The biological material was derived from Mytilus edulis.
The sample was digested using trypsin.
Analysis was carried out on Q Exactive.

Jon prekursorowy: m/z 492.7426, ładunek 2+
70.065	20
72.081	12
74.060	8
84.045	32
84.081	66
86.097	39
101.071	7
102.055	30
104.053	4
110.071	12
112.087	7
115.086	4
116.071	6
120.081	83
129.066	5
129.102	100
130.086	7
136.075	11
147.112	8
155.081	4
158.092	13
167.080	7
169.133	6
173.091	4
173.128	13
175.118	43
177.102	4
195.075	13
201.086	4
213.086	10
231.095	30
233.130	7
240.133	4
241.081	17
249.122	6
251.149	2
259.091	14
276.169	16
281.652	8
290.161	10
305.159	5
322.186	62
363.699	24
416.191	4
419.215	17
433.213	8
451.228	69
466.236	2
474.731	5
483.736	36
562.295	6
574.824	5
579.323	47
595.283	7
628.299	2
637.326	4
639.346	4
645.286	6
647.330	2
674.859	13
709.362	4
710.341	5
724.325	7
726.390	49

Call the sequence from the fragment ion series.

The precursor's neutral mass is 983.471 Da, given m/z 492.7426 and charge 2+.

Beginning at water plus a proton (19.018), read the y ions from the C-terminus:
y1 175.118: +156.100 = R
y2 322.186: +147.068 = F
y3 451.228: +129.042 = E
y4 579.323: +128.095 = K
y5 726.390: +147.067 = F
How far from the last y ion to MH+? 258.09 = maybe E + E

Reading, N- to C-terminus: (258.09 Da)FKEFR (unresolved stretches are given as masses).

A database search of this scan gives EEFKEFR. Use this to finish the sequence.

EE accounts for the 258.09 gap (calc. 258.085).
Its calculated mass is 983.471 Da, and the precursor gives 983.471.

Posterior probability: 99%
Annotated peaks:
  84.045 imm E-H2O
  84.081 imm K-NH3
  102.055 a1
  112.087 imm R-NH3
  120.081 imm F
  158.092 y1-NH3
  175.118 y1
  231.095 a2
  241.081 b2-H2O
  259.091 b2
  276.169 int(FK)
  281.652 y4-NH3++
  305.159 y2-NH3
  322.186 y2
  363.699 y5++
  419.215 y6-H2O++
  433.213 y3-H2O
  451.228 y3
  483.736 parent-H2O++
  562.295 y4-NH3
  579.323 y4
  645.286 b5-H2O
  709.362 y5-NH3
  726.390 y5